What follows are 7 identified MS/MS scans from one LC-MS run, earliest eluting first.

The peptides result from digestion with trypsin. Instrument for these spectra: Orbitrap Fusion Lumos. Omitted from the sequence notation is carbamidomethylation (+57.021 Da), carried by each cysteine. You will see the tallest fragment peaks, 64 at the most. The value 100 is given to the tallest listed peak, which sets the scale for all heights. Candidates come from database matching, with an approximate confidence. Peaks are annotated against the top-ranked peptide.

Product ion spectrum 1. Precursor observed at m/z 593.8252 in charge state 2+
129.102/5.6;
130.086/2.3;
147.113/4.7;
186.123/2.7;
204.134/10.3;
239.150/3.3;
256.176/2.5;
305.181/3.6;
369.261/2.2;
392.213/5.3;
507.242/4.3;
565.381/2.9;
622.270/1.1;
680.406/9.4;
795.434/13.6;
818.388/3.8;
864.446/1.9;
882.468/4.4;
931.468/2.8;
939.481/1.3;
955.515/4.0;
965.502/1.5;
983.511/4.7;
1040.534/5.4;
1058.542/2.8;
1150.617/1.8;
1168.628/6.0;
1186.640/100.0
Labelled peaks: 147.113 (y1 +K) | 204.134 (y2 +G) | 305.181 (y3 +T) | 392.213 (y4 +S) | 507.242 (y5 +D) | 622.270 (y6 +D) | 818.388 (y8 +PV) | 931.468 (y9 +L) | 256.176 (b2 +VR) | 369.261 (b3 +L) | 565.381 (b5 +PV) | 680.406 (b6 +D) | 795.434 (b7 +D) | 882.468 (b8 +S) | 983.511 (b9 +T) | 1040.534 (b10 +G) | 129.102 (y1-H2O) | 130.086 (y1-NH3) | 186.123 (y2-H2O) | 239.150 (b2-NH3) | 965.502 (b9-H2O) | 955.515 (a9) | 1186.640 (precursor)
Interpretation: VRLPVDDSTGK [confident]
Molecular formula: C50H87N15O18
Calculated mass: 1185.6354 Da
Precursor error: +0.4 ppm
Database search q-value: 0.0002
Order not shown by the fragments: V1-R2, P4-V5

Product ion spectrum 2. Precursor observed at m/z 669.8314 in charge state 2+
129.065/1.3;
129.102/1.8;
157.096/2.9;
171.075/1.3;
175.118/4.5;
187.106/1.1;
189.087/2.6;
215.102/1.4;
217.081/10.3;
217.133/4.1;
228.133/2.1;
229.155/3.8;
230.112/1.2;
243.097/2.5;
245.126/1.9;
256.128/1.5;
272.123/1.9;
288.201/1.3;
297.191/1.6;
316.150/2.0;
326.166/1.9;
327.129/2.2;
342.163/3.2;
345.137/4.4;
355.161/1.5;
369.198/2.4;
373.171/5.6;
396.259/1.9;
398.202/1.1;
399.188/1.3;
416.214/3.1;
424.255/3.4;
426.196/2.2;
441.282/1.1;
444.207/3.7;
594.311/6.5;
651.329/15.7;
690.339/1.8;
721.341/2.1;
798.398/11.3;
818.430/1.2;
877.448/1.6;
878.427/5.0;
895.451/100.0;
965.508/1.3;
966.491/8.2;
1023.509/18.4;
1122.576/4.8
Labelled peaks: 175.118 (y1 +R) | 369.198 (y3 +GH) | 594.311 (y5 +PQ) | 651.329 (y6 +G) | 326.166 (y6(2+)) | 798.398 (y7 +F) | 895.451 (y8 +P) | 966.491 (y9 +A) | 1023.509 (y10 +G) | 1122.576 (y11 +V) | 217.081 (b2 +TD) | 316.150 (b3 +V) | 373.171 (b4 +G) | 444.207 (b5 +A) | 878.427 (y8-NH3) | 355.161 (b4-H2O) | 426.196 (b5-H2O) | 189.087 (a2) | 416.214 (a5) | 129.065 (int. GA) | 129.102 (int. VG-CO) | 157.096 (int. VG) | 187.106 (int. DV-CO) | 215.102 (int. DV) | 217.133 (int. PF-CO) | 228.133 (int. VGA) | 245.126 (int. PF) | 272.123 (int. DVG)
Interpretation: TDVGAPFGPQGHR [confident]
Molecular formula: C58H87N19O18
Calculated mass: 1337.6476 Da
Precursor error: +0.4 ppm
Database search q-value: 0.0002
Order not shown by the fragments: T1-D2, P9-Q10, G11-H12

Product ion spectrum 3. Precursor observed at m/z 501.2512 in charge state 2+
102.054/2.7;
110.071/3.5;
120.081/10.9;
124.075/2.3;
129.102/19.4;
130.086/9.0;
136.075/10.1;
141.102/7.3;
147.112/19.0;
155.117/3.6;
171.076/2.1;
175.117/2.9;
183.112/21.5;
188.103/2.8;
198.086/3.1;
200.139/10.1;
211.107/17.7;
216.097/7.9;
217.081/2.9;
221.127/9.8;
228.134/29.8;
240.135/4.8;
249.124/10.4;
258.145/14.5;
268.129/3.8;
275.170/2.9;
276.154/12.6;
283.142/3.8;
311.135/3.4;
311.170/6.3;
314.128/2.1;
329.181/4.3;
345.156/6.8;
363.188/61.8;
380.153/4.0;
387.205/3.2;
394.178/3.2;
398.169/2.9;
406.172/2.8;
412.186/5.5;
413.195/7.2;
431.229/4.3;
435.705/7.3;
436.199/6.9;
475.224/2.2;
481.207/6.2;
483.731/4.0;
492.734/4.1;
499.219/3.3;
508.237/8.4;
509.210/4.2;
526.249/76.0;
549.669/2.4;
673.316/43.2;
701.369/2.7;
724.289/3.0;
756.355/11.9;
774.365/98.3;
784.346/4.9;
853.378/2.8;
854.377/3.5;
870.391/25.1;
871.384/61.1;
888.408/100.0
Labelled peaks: 147.112 (y1 +K) | 276.154 (y2 +E) | 363.188 (y3 +S) | 526.249 (y4 +Y) | 673.316 (y5 +F) | 774.365 (y6 +T) | 888.408 (y7 +N) | 228.134 (b2 +IN) | 329.181 (b3 +T) | 129.102 (y1-H2O) | 130.086 (y1-NH3) | 258.145 (y2-H2O) | 508.237 (y4-H2O) | 756.355 (y6-H2O) | 870.391 (y7-H2O) | 871.384 (y7-NH3) | 435.705 (y7-H2O(2+)) | 436.199 (y7-NH3(2+)) | 211.107 (b2-NH3) | 311.170 (b3-H2O) | 200.139 (a2) | 492.734 (precursor-NH3(2+)) | 188.103 (int. NT-CO) | 198.086 (int. NT-H2O) | 216.097 (int. NT) | 217.081 (int. SE) | 221.127 (int. TF-CO) | 249.124 (int. TF) | 394.178 (int. TFY-H2O) | 398.169 (int. FYS) | 412.186 (int. TFY) | 499.219 (int. TFYS) | 102.054 (Imm-E) | 120.081 (Imm-F) | 136.075 (Imm-Y)
Interpretation: INTFYSEK [confident]
Molecular formula: C46H68N10O15
Calculated mass: 1000.4866 Da
Precursor error: +1.3 ppm
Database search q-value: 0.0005
Order not shown by the fragments: none

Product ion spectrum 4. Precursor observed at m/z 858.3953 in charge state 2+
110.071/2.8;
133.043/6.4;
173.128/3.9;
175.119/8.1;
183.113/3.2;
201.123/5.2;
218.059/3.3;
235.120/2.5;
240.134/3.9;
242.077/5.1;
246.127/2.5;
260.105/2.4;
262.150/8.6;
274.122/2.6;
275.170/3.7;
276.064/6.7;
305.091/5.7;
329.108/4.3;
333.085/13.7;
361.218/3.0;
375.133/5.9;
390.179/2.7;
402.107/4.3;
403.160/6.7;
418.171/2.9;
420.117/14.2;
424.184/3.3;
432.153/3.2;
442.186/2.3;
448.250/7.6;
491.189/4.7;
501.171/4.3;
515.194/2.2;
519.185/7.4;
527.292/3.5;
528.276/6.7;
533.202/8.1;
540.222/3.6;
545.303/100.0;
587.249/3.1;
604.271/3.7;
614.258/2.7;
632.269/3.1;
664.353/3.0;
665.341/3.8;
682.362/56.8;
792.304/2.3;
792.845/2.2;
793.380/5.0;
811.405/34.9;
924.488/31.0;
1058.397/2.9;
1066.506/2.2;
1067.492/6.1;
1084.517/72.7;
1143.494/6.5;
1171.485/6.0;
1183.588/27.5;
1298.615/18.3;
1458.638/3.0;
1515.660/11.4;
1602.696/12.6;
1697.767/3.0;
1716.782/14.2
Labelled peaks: 175.119 (y1 +R) | 262.150 (y2 +S) | 361.218 (y3 +V) | 448.250 (y4 +S) | 545.303 (y5 +P) | 682.362 (y6 +H) | 811.405 (y7 +E) | 924.488 (y8 +L) | 1084.517 (y9 +C) | 1183.588 (y10 +V) | 1298.615 (y11 +D) | 1458.638 (y12 +C) | 1515.660 (y13 +G) | 1602.696 (y14 +S) | 201.123 (b2 +LS) | 418.171 (b4 +GC) | 533.202 (b5 +D) | 632.269 (b6 +V) | 792.304 (b7 +C) | 1171.485 (b10 +LEH) | 527.292 (y5-H2O) | 528.276 (y5-NH3) | 664.353 (y6-H2O) | 665.341 (y6-NH3) | 1066.506 (y9-H2O) | 1067.492 (y9-NH3) | 792.845 (y14-H2O(2+)) | 183.113 (b2-H2O) | 240.134 (b3-H2O) | 515.194 (b5-H2O) | 614.258 (b6-H2O) | 173.128 (a2) | 390.179 (a4) | 604.271 (a6) | 1143.494 (a10) | 218.059 (int. GC) | 235.120 (int. HP) | 246.127 (int. CL-CO) | 260.105 (int. VC) | 274.122 (int. CL) | 276.064 (int. CD) | 305.091 (int. SGC) | 333.085 (int. GCD) | 375.133 (int. CDV) | 403.160 (int. CLE) | 420.117 (int. SGCD) | 432.153 (int. GCDV) | 540.222 (int. CLEH) | 110.071 (Imm-H) | 133.043 (Imm-C(cam))
Interpretation: LSGCDVCLEHPSVSR [confident]
Molecular formula: C69H114N22O25S2
Calculated mass: 1714.7767 Da
Precursor error: -0.4 ppm
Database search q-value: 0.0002
Order not shown by the fragments: none

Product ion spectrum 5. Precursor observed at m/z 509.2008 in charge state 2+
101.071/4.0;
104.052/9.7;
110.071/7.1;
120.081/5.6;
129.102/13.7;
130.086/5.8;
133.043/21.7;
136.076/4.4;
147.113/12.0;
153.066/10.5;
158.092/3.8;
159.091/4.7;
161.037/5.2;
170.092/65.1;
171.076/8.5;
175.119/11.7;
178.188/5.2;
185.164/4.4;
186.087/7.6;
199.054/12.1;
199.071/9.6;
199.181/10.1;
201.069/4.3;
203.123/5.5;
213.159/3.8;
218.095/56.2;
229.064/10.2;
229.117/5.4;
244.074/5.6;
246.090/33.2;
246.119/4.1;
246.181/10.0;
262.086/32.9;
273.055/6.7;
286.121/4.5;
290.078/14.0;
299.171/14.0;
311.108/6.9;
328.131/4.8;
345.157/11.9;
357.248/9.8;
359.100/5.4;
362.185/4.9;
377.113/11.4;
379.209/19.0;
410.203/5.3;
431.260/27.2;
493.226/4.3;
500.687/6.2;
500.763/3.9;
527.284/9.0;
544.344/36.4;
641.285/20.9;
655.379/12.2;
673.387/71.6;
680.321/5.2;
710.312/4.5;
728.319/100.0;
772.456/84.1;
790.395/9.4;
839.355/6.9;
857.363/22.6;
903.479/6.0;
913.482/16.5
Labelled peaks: 175.119 (y1 +R) | 379.209 (y3 +GF) | 641.285 (y5 +MM) | 728.319 (y6 +S) | 857.363 (y7 +E) | 290.078 (b2 +CE) | 377.113 (b3 +S) | 158.092 (y1-NH3) | 362.185 (y3-NH3) | 493.226 (y4-NH3) | 710.312 (y6-H2O) | 839.355 (y7-H2O) | 359.100 (b3-H2O) | 133.043 (a1) | 262.086 (a2) | 500.687 (precursor-NH3(2+)) | 104.052 (Imm-M) | 120.081 (Imm-F)
Interpretation: CESMMGFR [confident]
Molecular formula: C40H64N12O13S3
Calculated mass: 1016.3878 Da
Precursor error: -0.7 ppm
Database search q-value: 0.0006
Order not shown by the fragments: G6-F7

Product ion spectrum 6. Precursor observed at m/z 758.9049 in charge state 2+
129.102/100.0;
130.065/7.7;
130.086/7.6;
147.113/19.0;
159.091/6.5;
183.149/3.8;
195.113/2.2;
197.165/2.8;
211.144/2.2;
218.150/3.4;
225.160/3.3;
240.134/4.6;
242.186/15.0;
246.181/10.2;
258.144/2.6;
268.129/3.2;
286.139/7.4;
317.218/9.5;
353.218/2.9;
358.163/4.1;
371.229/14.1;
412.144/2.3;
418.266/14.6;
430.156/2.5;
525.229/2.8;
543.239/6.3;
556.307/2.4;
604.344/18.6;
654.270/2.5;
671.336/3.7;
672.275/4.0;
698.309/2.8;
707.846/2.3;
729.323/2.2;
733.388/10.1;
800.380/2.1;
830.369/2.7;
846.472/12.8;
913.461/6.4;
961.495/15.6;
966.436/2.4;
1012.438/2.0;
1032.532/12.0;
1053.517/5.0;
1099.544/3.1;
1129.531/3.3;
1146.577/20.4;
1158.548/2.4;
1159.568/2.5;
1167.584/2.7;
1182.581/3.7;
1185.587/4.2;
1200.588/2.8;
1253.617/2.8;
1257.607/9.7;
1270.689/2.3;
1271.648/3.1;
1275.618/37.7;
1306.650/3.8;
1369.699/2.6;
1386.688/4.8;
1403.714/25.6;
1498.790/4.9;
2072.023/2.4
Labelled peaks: 147.113 (y1 +K) | 246.181 (y2 +V) | 317.218 (y3 +A) | 418.266 (y4 +T) | 604.344 (y5 +W) | 733.388 (y6 +E) | 846.472 (y7 +L) | 961.495 (y8 +D) | 1032.532 (y9 +A) | 1146.577 (y10 +N) | 1275.618 (y11 +E) | 1403.714 (y12 +K) | 242.186 (b2 +LK) | 371.229 (b3 +E) | 556.307 (b5 +NA) | 671.336 (b6 +D) | 913.461 (b8 +LE) | 1099.544 (b9 +W) | 1200.588 (b10 +T) | 129.102 (y1-H2O) | 130.086 (y1-NH3) | 1257.607 (y11-H2O) | 1386.688 (y12-NH3) | 225.160 (b2-NH3) | 353.218 (b3-H2O) | 1182.581 (b10-H2O) | 1253.617 (b11-H2O) | 240.134 (int. KE-H2O) | 258.144 (int. KE) | 358.163 (int. DLE) | 430.156 (int. ENAD) | 159.091 (Imm-W)
Interpretation: LKENADLEWTAVK [confident]
Molecular formula: C68H109N17O22
Calculated mass: 1515.7933 Da
Precursor error: +1.3 ppm
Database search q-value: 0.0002
Order not shown by the fragments: none

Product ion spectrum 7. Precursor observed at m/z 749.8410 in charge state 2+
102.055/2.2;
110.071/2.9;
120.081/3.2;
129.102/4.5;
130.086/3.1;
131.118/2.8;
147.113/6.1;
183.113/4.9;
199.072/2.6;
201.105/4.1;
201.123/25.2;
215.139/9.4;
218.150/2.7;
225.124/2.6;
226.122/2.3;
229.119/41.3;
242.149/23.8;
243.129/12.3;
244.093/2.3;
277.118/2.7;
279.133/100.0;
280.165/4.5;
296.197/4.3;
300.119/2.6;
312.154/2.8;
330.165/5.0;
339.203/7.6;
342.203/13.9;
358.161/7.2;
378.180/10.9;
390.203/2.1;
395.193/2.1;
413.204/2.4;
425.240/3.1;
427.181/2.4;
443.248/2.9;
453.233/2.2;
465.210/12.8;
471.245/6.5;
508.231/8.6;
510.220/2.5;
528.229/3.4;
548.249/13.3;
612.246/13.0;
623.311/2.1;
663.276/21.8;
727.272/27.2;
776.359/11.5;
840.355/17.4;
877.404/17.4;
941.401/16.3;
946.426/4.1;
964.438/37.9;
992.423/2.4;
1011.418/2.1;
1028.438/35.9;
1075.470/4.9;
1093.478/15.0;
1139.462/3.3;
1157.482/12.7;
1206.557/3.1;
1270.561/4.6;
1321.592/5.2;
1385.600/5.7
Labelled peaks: 147.113 (y1 +K) | 218.150 (y2 +A) | 378.180 (y3 +C) | 465.210 (y4 +S) | 612.246 (y5 +M[+15.9949]) | 727.272 (y6 +D) | 840.355 (y7 +I) | 941.401 (y8 +T) | 1028.438 (y9 +S) | 1157.482 (y10 +E) | 1270.561 (y11 +L) | 1385.600 (y12 +D) | 229.119 (b2 +ID) | 342.203 (b3 +L) | 471.245 (b4 +E) | 129.102 (y1-H2O) | 130.086 (y1-NH3) | 548.249 (y5-CH4SO) | 663.276 (y6-CH4SO) | 776.359 (y7-CH4SO) | 877.404 (y8-CH4SO) | 964.438 (y9-CH4SO) | 1011.418 (y9-NH3) | 1093.478 (y10-CH4SO) | 1139.462 (y10-H2O) | 1321.592 (y12-CH4SO) | 453.233 (b4-H2O) | 201.123 (a2) | 443.248 (a4) | 215.139 (int. TI) | 312.154 (int. LES-H2O) | 330.165 (int. LES) | 358.161 (int. DLE) | 102.055 (Imm-E)
Interpretation: IDLESTIDM[+15.9949]SCAK [confident]
Molecular formula: C60H103N15O25S2
Calculated mass: 1497.6691 Da
Precursor error: -1.1 ppm
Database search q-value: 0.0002
Order not shown by the fragments: none